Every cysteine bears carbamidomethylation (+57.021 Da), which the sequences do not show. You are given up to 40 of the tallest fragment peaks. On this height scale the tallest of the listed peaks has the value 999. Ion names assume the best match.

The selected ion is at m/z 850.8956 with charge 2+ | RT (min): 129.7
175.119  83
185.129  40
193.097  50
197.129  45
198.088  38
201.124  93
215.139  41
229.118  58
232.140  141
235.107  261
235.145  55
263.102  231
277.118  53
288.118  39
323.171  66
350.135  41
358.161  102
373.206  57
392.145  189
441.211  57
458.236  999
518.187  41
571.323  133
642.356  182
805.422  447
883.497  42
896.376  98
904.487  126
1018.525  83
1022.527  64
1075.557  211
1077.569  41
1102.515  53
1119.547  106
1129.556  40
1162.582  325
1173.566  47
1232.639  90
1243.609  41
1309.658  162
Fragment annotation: y1 +R 175.119, y2 +G 232.140, y4 +PE 458.236, y5 +I 571.323, y6 +A 642.356, y7 +Y 805.422, y8 +V 904.487, y9 +N 1018.525, y10 +G 1075.557, y11 +S 1162.582, y12 +F 1309.658, b2 +DF 263.102, b3 +E 392.145, b8 896.376, y4-NH3 441.211, a2 235.107, internal-AI 185.129, internal-FE 277.118
Candidate: DFEFSGNVYAIPEGR
Conf.: confident
Other candidates: none close
Modified residues: none; Formula: C77H109N19O25; Mass error: -4.4 ppm; Bond coverage: 12 of 14; Observed mass: 1699.777 Da; Order not shown by the fragments: D1-F2, P12-E13

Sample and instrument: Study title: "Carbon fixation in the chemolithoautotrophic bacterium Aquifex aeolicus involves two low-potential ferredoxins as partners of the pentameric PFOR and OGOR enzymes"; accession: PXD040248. Sample: Aquifex aeolicus. Sample details: strain: VF5; material: cells; medium: SME mineral medium with thiosulfate under H2/CO2; time: late exponential phase; extract: total protein extract (5% SDS), S-Trap digestion. Enzyme: trypsin. MS/MS on Q Exactive, fragmentation by HCD.